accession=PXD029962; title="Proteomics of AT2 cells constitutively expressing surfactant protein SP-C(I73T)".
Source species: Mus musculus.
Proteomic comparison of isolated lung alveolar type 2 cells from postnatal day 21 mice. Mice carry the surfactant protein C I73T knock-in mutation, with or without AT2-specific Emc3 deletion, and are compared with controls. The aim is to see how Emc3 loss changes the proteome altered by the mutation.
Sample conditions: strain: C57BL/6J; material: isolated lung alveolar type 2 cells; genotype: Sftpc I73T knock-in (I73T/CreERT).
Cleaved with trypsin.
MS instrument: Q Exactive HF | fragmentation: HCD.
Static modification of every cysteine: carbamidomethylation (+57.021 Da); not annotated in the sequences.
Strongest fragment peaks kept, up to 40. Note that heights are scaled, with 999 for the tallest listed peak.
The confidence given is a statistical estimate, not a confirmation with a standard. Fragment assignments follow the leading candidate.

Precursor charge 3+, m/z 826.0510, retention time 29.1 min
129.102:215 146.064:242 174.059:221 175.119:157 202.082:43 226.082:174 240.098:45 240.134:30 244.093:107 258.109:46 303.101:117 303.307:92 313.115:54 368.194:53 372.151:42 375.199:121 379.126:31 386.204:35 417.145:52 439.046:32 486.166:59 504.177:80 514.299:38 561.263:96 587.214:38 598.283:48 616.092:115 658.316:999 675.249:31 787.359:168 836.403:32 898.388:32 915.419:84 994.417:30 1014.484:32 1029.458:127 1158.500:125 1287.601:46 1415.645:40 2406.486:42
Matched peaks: a1 at 146.064; b1 at 174.059; y1 at 175.119; internal-NS at 202.082; internal-EN-18 at 226.082; internal-QE-18 at 240.098; internal-EN at 244.093; internal-QE at 258.109; b2 at 303.101; internal-KQE-18 at 368.194; internal-ENQ at 372.151; y3 at 375.199; internal-KQE at 386.204; b3 at 417.145; b4-18 at 486.166; b4 at 504.177; internal-KQEK at 514.299; y5 at 561.263; b5-18 at 587.214; y6 at 658.316; y7 at 787.359; y14^2 at 836.403; y8-17 at 898.388; y8 at 915.419; y9 at 1029.458; y10 at 1158.500; y12 at 1415.645
Best hit: (ac)-MENSTSLKQEKENQEPGEAER
Posterior probability: 0.99
Other contenders: none found
Modifications: acetylation on the N-terminus | Elemental formula: C99H162N30O42S | Calculated monoisotopic mass: 2475.1184 Da | Error: +5.2 ppm | Share of listed intensity explained: 81% | Backbone bonds with an ion: 14 of 20 | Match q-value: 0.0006 | Source protein: Radial spoke head protein 4 homolog A (Rsph4a, Q8BYM7) | Residues: 1-21 | Organism: Mus musculus | Neutral mass: 2475.131 Da